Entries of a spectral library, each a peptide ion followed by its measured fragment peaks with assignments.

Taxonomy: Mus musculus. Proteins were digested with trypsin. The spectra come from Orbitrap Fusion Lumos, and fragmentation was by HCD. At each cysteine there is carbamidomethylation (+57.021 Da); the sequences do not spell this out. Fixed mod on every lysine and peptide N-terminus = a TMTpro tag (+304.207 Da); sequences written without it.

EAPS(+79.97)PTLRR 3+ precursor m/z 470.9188
110.0713: 46
112.0871: 44 imm(R-NH3)
139.0866: 35
147.0765: 27
167.0815: 86
175.1188: 244 y1
178.3733: 49
230.1701: 67
244.1290: 84
305.2141: 98 tag ion
313.1503: 127
313.1925: 37 y5-NH3 2+
321.7056: 272 y5 2+
347.7029: 57
356.2163: 92 y6-H3PO4 2+
370.2139: 88
373.2307: 43
388.2876: 76
404.7428: 69 y7-H3PO4 2+
406.2602: 37 a1
421.7562: 35
423.5839: 30
427.2776: 30 y3-NH3
432.2560: 76
434.2567: 251 b1
437.9257: 52
438.2596: 999 prec-H3PO4 3+
440.2611: 168 y8-H3PO4 2+
444.2634: 61
451.3195: 39
461.3039: 38
477.2983: 35 a2
505.2933: 210 b2
528.3245: 77 y4-NH3
530.3613: 349
542.3023: 29
548.3715: 31
567.8073: 40
568.3047: 45
570.3128: 45
570.8148: 47
576.8162: 251
578.8264: 237
579.3264: 262
592.8218: 27
593.3242: 32
642.4027: 36 y5
671.3666: 65 b4-H3PO4
694.3984: 29
722.3926: 95
739.4182: 31
748.4443: 36
779.4209: 33
779.5103: 27
780.4200: 39
780.5053: 28
781.4902: 40
782.4291: 36
783.4326: 39
784.5257: 59
785.4390: 67
791.4500: 153
808.4756: 63 y7-H3PO4
862.4855: 38
Est. probability: 0.99

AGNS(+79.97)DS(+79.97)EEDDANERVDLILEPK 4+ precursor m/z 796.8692
110.0712: 49
120.0806: 121
136.0754: 134
159.0913: 42
178.3735: 268
181.0967: 71
188.0706: 46
199.0709: 41
205.0969: 53
230.1698: 99
243.1337: 62 int(LE)
274.6895: 401 y2 2+
305.2140: 121 tag ion
323.2249: 64
376.2508: 85 b1
388.2876: 83
412.7318: 44
433.2727: 57 b2
451.3194: 447 y1
465.2175: 44
517.7876: 49
547.3154: 68 b3
547.3685: 60
548.3720: 999 y2
587.2513: 43
616.3358: 47 b4-H3PO4
616.9626: 51
658.6193: 79
659.4033: 58 y3-H2O
659.9801: 70
665.9858: 131
671.9888: 84
677.4147: 47 y3
684.3674: 42
685.3249: 40
692.6385: 54
694.3253: 79
698.6442: 102
719.9086: 42
726.9819: 81
753.8784: 55
755.3989: 54
758.4371: 44
764.4443: 109
790.4975: 69 y4
827.9133: 52
853.3758: 53
869.4683: 40
895.4106: 66
915.3749: 56
917.8978: 39
977.9175: 50
978.4179: 68
986.9232: 236
1027.4060: 77
1034.5623: 60
1035.9125: 240 b16-H3PO4 2+
1043.4659: 190
1084.9019: 55 b16 2+
1092.4545: 165 b17-H3PO4 2+
1100.0065: 101
1134.9989: 64
1148.9955: 78 b18-H3PO4 2+
1271.4740: 46 b9-H3PO4
Est. probability: 0.99

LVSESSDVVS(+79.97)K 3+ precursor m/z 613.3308
110.0712: 45
152.0564: 42
157.0606: 40
169.0970: 51 int(VS-H2O)
175.1187: 44
178.3738: 83
187.1074: 84 int(VS)
199.0710: 97 int(SE-H2O)
203.0659: 36 int(SD)
215.1023: 38 int(DV)
217.0816: 89 int(SE)
230.1699: 95
241.0816: 36
272.0874: 116 int(SSD-H2O)
274.6715: 35
286.1031: 60
290.0980: 81 int(SSD)
293.6975: 55
305.2141: 165 tag ion
310.2083: 164 y3-H3PO4 2+
314.1800: 54
323.2249: 37
358.2188: 136
359.1967: 67 y3 2+
359.7426: 42 y4-H3PO4 2+
367.2240: 38
388.2877: 97
390.3034: 67 a1
401.7349: 71
410.7401: 101
418.2982: 385 b1
436.2462: 37
445.2514: 40
451.3198: 388 y1
461.3039: 42
488.1622: 61
493.7595: 48
502.3305: 63
502.7647: 36
517.3667: 638 b2
519.3379: 43
520.3411: 713 y2-H3PO4
538.3519: 89
548.3361: 460
586.3881: 192 b3-H2O
601.3984: 40
604.3985: 280 b3
618.3179: 331 y2
618.4072: 57
619.4094: 883 y3-H3PO4
705.4453: 46 a4
715.4301: 57 b4-H2O
718.4777: 98 y4-H3PO4
732.4376: 38
733.4410: 566 b4
802.4628: 104 b5-H2O
820.4726: 125 b5
833.5043: 36 y5-H3PO4
889.4934: 46 b6-H2O
907.5043: 57 b6
1004.5203: 85 b7-H2O
1021.5284: 52
1022.5316: 999 b7
1121.6002: 127 b8
Est. probability: 0.99

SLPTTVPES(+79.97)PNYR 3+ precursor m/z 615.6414
173.1284: 20
175.1189: 66 y1
178.3722: 26
181.0970: 56 int(PT-H2O)
199.1076: 71 int(PT)
227.1025: 57 int(PE)
230.1701: 21
238.1185: 35
264.1342: 152
281.1242: 22
282.1447: 33
296.1241: 39
301.6952: 28
305.2143: 42 tag ion
309.6534: 32 y5-H3PO4 2+
338.1821: 36 y2
343.2138: 46
370.7349: 35
374.2359: 30
379.7402: 38
384.7323: 175
392.2463: 243 b1
393.7376: 102
394.1010: 46 int(PES(+79.97))
420.2692: 53
422.7010: 101 y7-H3PO4 2+
431.7062: 23
435.1987: 23 y3-NH3
471.6894: 229 y7 2+
477.3356: 91 a2
487.2622: 72
487.3197: 101 b2-H2O
504.3276: 65
505.3302: 999 b2
532.2512: 27 y4-NH3
549.2776: 433 y4
598.2941: 34
601.2726: 41
618.2992: 184 y5-H3PO4
636.3098: 34
659.4042: 21
685.4199: 184 b4-H2O
703.4304: 134 b4
716.2759: 29 y5
729.3309: 39
742.4409: 32
747.3415: 210 y6-H3PO4
760.4517: 69
768.4570: 39
775.3360: 101
776.4832: 43 a5
786.4673: 372 b5-H2O
804.4777: 220 b5
814.3833: 53
826.3836: 57
827.3701: 46
844.3937: 974 y7-H3PO4
862.4044: 141
875.5521: 22 a6
885.5354: 43 b6-H2O
903.5461: 42 b6
942.3703: 170 y7
943.4617: 37 y8-H3PO4
1044.5092: 28 y9-H3PO4
Est. probability: 0.99

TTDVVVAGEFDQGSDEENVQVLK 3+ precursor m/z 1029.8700
110.0713: 88
120.0808: 299 imm(F)
136.0617: 65
136.0757: 148
138.0549: 140
152.0565: 64
159.0914: 98
178.3668: 89
178.3734: 388
187.0711: 124 int(GE)
199.0709: 79 int(TD-H2O)
200.1392: 61 int(VQ-CO)
201.1232: 101
204.0870: 69
213.0872: 65
217.0817: 115 int(TD)
227.0660: 74 int(DE-H2O)
227.2003: 227
228.1344: 106 int(VQ)
229.1181: 98
230.1700: 235
233.1802: 84
241.0817: 185 int(EE-H2O)
242.0775: 56
244.0926: 104 int(DQ)
245.0767: 170 int(DE)
248.1938: 57
255.2316: 192
258.1084: 103 int(AGE)
259.0925: 160 int(EE)
283.2631: 207
301.1143: 56 int(DQG)
305.2141: 274 tag ion
311.2943: 197
373.1353: 63 int(EEN)
374.1192: 69 int(DEE)
388.2874: 178
410.7401: 134
434.2584: 61
451.3199: 999 y1
460.2748: 61
491.2792: 97
496.2957: 71
525.2972: 68
533.3235: 75
564.4037: 659 y2
580.3619: 68
622.3359: 672 b3
663.4720: 249 y3
708.4224: 73
721.4042: 844 b4
774.5038: 68 y4-NH3
788.4203: 60
791.5300: 283 y4
796.4151: 66
820.4734: 984 b5
823.9371: 73
827.2935: 62
919.5405: 520 b6
949.5255: 56
990.5778: 270 b7
1047.5972: 74 b8
1176.6405: 158 b9
1493.2123: 72
Est. probability: 0.99